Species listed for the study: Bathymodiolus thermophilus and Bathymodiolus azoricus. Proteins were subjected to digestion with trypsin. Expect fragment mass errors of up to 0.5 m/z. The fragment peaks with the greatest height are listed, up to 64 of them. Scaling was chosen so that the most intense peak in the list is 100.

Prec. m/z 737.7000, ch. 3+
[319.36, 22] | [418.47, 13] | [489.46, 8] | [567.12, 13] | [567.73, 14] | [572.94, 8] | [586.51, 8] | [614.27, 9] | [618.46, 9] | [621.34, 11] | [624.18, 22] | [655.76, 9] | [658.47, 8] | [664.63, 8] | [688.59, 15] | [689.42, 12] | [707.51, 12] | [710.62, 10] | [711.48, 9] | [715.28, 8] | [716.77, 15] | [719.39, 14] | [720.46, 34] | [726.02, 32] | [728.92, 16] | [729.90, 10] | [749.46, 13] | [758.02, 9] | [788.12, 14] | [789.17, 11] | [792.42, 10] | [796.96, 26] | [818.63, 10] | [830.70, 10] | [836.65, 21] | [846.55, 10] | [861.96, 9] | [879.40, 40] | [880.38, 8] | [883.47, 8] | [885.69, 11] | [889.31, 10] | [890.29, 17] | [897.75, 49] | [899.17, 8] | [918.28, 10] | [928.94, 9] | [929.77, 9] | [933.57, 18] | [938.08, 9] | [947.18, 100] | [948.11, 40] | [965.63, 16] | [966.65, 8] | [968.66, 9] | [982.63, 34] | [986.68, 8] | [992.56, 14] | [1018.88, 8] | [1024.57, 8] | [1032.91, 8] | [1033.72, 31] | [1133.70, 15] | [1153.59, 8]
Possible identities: {"NISKEDVFEALEEAM(ox)AVATK": "near certain, 99%"}
PTMs: oxidation on M15
Error: +0.2 ppm
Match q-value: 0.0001
Fragment annotation: y(3) 319.36, y(4) 418.47, y(5) 489.46, b(10)++ 567.73, y(6)-H2O 618.46, b(11)++ 624.18, b(12)++ 688.59, y(7) 707.51, y(8) 836.65, b(15)++ 861.96, b(16)++ 897.75, b(8) 933.57, b(17)-H2O++ 938.08, b(17)++ 947.18, y(9) 965.63, y(9) 13C 966.65, b(18)++ 982.63, y(18)++ 992.56, b(10) 1133.70